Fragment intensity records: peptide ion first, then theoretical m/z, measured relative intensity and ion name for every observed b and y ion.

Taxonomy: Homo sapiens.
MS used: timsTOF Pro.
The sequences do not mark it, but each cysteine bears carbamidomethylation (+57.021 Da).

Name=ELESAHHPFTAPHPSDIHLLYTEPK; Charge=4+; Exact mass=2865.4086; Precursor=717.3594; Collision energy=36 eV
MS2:
859.449 [999] y15²⁺
933.942 [992] b17²⁺
823.930 [791] y14²⁺
706.875 [751] y12²⁺
1000.546 [751] y8
863.487 [704] y7
877.400 [677] b16²⁺
750.403 [664] y6
1032.033 [657] y18²⁺
524.746 [617] b9²⁺
372.177 [610] b3
637.319 [583] y5
474.256 [577] y4
1100.563 [516] y19²⁺
1220.569 [483] b11
804.363 [456] b7
727.844 [422] b13²⁺
1048.485 [396] b9
373.208 [389] y3
500.777 [181] y8²⁺
$$$$

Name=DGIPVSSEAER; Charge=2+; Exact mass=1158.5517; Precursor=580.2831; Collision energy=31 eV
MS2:
678.305 [999] y6
286.140 [942] b3
856.405 [238] b9
777.374 [204] y7
874.427 [103] y8
$$$$

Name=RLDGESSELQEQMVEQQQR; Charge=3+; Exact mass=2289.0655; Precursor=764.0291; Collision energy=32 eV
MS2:
688.337 [999] y5
918.446 [979] y7
874.390 [913] b8
523.756 [859] y8²⁺
622.791 [748] b11²⁺
987.474 [732] b9
801.875 [707] b14²⁺
431.236 [551] y3
571.283 [547] b5
303.178 [518] y2
394.206 [498] y6²⁺
437.699 [489] b8²⁺
559.295 [469] y4
558.270 [460] b10²⁺
588.277 [399] y9²⁺
686.821 [395] b12²⁺
752.341 [362] b13²⁺
866.396 [362] b15²⁺
494.241 [345] b9²⁺
1115.533 [337] b10
787.406 [329] y6
860.402 [325] y14²⁺
708.849 [321] y11²⁺
1244.575 [317] b11
1372.634 [312] b12
1416.690 [300] y11
1058.484 [288] b18²⁺
745.348 [280] b7
1046.505 [251] y8
1175.547 [238] y9
1303.606 [210] y10
658.315 [119] b6
$$$$

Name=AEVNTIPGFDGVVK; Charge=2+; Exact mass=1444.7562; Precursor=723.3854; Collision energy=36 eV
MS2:
818.441 [999] y8
725.383 [343] b7
1146.615 [314] y11
721.388 [310] y7
931.525 [307] y9
414.198 [259] b4
515.246 [259] b5
402.271 [255] y4
1032.572 [236] y10
628.330 [145] b6
517.298 [78] y5
$$$$

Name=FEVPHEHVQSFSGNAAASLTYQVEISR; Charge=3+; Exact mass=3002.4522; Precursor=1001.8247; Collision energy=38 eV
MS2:
704.875 [999] y13²⁺
1195.632 [984] y10
669.317 [968] b11²⁺
741.344 [961] b13²⁺
798.365 [946] b14²⁺
1314.644 [923] y24²⁺
869.403 [862] b16²⁺
1266.669 [854] y11
277.118 [801] b2
995.516 [793] y8
1371.661 [717] b25²⁺
262.151 [701] y2
904.921 [679] b17²⁺
894.468 [671] y7
376.187 [572] b3
504.278 [572] y4
1137.035 [549] b21²⁺
603.346 [526] y5
1337.627 [511] b11
739.341 [496] b6
1055.503 [488] b20²⁺
833.884 [465] b15²⁺
1015.003 [465] y19²⁺
975.468 [458] b8
948.437 [427] b18²⁺
1337.706 [420] y12
731.405 [412] y6
1103.527 [359] b9
1201.064 [328] b22²⁺
1004.979 [282] b19²⁺
1190.559 [206] b10
1108.600 [183] y9
1579.807 [168] y15
$$$$

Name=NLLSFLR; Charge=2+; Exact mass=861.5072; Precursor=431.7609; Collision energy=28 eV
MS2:
522.303 [999] y4
635.388 [721] y5
748.472 [359] y6
288.203 [322] y2
435.271 [193] y3
$$$$

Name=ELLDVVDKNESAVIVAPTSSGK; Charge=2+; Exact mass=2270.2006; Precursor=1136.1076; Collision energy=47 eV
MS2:
647.336 [999] y7
378.198 [944] y4
746.404 [801] y8
784.409 [768] b7
576.299 [680] y6
958.557 [637] y10
1026.547 [593] b9
1525.811 [505] b14
859.488 [362] y9
1155.589 [241] b10
$$$$

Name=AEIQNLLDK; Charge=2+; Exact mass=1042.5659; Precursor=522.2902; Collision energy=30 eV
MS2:
843.493 [999] y7
556.273 [650] b5
730.409 [527] y6
602.351 [506] y5
375.224 [479] y3
488.308 [452] y4
$$$$

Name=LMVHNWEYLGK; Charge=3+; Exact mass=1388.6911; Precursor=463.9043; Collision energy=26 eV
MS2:
523.756 [999] y8²⁺
344.200 [431] b3
1145.574 [317] y9
638.811 [304] y10²⁺
573.291 [270] y9²⁺
609.324 [260] y5
909.446 [254] y7
1046.505 [225] y8
795.404 [219] y6
480.282 [187] y4
595.302 [184] b5
910.424 [159] b7
481.259 [133] b4
$$$$

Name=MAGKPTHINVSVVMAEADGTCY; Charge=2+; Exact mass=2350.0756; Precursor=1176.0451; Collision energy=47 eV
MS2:
1136.588 [999] b11
886.325 [683] y8
615.208 [525] y5
1235.656 [398] b12
1049.556 [335] b10
$$$$

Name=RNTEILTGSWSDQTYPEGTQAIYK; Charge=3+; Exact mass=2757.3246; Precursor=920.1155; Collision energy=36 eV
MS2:
795.381 [999] b14²⁺
909.468 [743] y8
1006.520 [640] y9
623.315 [615] b11²⁺
503.764 [599] y9²⁺
876.913 [461] b15²⁺
622.356 [456] y5
501.242 [435] b4
494.297 [415] y4
1270.631 [384] y11
885.479 [379] b8
1169.584 [364] y10
614.326 [359] b5
972.511 [359] b9
455.237 [287] y8²⁺
828.457 [282] b7
1513.717 [277] y13
585.295 [271] y10²⁺
780.425 [246] y7
$$$$

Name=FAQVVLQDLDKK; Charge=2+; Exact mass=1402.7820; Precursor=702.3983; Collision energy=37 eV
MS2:
347.171 [999] b3
958.557 [959] y8
859.488 [903] y7
219.113 [839] b2
446.240 [727] b4
746.404 [719] y6
1057.625 [695] y9
545.308 [671] b5
618.346 [591] y5
1256.721 [591] y11
503.319 [576] y4
1185.684 [440] y10
$$$$

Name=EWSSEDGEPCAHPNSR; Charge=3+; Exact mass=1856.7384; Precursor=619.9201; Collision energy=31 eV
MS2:
473.247 [999] y4
771.815 [936] y14²⁺
620.262 [839] y11²⁺
684.784 [734] y12²⁺
469.717 [726] y8²⁺
610.306 [650] y5
316.129 [608] b2
841.373 [587] y7
938.426 [363] y8
$$$$

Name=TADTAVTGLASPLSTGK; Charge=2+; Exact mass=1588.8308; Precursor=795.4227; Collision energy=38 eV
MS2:
559.272 [999] b6
288.119 [854] b3
602.351 [780] y6
901.463 [623] b10
660.320 [615] b7
1031.573 [449] y11
760.420 [445] y8
389.167 [425] b4
830.425 [404] b9
1285.663 [396] b14
873.504 [352] y9
392.214 [340] y4
505.298 [324] y5
460.204 [299] b5
930.525 [275] y10
988.495 [251] b11
689.383 [214] y7
1130.642 [214] y12
1201.679 [214] y13
717.341 [202] b8
$$$$